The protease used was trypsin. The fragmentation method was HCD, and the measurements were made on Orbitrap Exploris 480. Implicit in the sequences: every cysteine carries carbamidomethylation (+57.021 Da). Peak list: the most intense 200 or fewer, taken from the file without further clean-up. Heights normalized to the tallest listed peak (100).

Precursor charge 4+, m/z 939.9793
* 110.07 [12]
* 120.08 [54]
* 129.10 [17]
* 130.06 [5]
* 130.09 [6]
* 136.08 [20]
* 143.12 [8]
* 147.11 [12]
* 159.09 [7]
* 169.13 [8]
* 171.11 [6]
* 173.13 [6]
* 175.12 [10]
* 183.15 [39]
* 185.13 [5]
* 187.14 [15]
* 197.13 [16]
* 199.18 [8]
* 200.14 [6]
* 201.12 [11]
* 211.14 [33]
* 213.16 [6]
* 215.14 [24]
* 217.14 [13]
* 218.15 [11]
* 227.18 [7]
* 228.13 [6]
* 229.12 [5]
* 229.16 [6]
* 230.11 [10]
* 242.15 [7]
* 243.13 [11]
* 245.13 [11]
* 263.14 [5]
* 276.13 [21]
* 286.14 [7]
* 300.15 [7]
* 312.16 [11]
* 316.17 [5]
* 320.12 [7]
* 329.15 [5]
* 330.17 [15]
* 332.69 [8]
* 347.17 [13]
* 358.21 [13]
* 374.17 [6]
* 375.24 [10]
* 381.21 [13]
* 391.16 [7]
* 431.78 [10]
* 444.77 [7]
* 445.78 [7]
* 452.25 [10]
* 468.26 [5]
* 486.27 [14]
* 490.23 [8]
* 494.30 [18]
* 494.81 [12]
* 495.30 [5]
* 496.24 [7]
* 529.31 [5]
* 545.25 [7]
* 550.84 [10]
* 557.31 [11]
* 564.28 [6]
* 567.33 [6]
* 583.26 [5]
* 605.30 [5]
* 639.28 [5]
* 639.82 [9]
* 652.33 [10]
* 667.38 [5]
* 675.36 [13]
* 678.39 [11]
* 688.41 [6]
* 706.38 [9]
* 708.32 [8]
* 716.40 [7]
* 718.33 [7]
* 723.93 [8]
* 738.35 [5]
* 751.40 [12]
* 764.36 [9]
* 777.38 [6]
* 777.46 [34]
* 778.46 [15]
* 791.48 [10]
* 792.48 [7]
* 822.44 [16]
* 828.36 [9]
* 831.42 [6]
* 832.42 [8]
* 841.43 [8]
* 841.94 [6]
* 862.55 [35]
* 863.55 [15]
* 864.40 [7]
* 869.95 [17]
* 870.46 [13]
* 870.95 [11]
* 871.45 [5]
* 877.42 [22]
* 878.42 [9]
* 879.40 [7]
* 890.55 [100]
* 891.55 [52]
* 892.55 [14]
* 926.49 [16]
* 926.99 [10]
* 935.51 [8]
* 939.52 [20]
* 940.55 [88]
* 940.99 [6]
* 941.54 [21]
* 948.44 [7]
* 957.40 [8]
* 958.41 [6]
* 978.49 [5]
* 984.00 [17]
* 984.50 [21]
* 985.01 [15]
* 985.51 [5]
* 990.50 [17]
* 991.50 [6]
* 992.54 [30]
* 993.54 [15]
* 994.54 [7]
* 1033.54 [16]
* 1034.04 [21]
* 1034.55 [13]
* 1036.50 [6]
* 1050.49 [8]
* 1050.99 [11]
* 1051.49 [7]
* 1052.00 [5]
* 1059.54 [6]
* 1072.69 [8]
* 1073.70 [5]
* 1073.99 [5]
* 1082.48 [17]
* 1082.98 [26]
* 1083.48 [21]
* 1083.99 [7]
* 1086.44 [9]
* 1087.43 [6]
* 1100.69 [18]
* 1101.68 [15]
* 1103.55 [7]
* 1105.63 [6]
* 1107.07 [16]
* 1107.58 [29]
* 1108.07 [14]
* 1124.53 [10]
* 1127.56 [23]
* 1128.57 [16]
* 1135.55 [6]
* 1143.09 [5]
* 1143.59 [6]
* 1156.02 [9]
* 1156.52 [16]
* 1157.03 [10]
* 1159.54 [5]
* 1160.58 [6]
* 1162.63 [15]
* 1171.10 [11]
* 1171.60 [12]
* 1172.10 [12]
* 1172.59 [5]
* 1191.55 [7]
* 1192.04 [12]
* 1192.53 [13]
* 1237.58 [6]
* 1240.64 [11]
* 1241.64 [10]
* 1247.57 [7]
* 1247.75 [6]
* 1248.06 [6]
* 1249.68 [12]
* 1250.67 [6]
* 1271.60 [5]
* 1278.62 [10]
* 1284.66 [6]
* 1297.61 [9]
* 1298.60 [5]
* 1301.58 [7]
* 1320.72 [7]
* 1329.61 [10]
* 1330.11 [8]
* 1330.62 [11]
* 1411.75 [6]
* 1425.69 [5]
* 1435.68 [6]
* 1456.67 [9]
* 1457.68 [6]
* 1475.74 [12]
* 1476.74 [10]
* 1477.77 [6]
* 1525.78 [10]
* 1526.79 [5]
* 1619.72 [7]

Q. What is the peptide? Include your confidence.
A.
1. VPDRVPLIPIFQAFPFYHYGVTLEEAM[Oxidation]NDYAK 0.99

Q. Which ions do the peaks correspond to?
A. immonium H 110.07, immonium F 120.08, y1-H2O 129.10, y1-NH3 130.09, immonium Y 136.08, y1 147.11, a2 169.13, b2 197.13, y2-H2O 200.14, y2-NH3 201.12, y2 218.15, b3 312.16, internal AFP 316.17, b6++ 332.69, internal FQA 347.17, internal PIF 358.21, y3 381.21, b8++ 445.78, b4 468.26, internal PIFQ 486.27, b9++ 494.30, b9++ 13C 494.81, b9++ 13C2 495.30, y4 496.24, internal PFYH 545.25, b10++ 550.84, internal PIFQA 557.31, b5 567.33, internal PDRVPL 678.39, b12++ 688.41, internal PFYHY 708.32, b13++ 723.93, y7-CH4SO 764.36, b7 777.46, b7 13C 778.46, y7 828.36, a8 862.55, a8 13C 863.55, b8 890.55, b8 13C 891.55, b8 13C2 892.55, y8 957.40, y8 13C 958.41, b17-NH3++ 992.54, y18-CH4SO++ 1050.49, y18-CH4SO++ 13C 1050.99, y18-CH4SO++ 13C2 1051.49, y18-CH4SO++ 13C3 1052.00, a10 1072.69, a10 13C 1073.70, y18++ 1082.48, y18++ 13C 1082.98, y18++ 13C2 1083.48, y18++ 13C3 1083.99, y9 1086.44, b10 1100.69, y19++ 1156.02, y19++ 13C 1156.52, y19++ 13C2 1157.03, y20-CH4SO++ 1159.54, y20++ 1191.55, y20++ 13C 1192.04, b11 1247.75, y13 1456.67, y13 13C 1457.68, y14 1619.72

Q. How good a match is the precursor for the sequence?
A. Calc. m/z 939.9747, error +4.9 ppm.

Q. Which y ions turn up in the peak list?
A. y1, y2, y3, y4, y7, y8, y9, y13, y14, y18, y19 and y20.

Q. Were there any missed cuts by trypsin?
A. Count: 1. Location: after R4.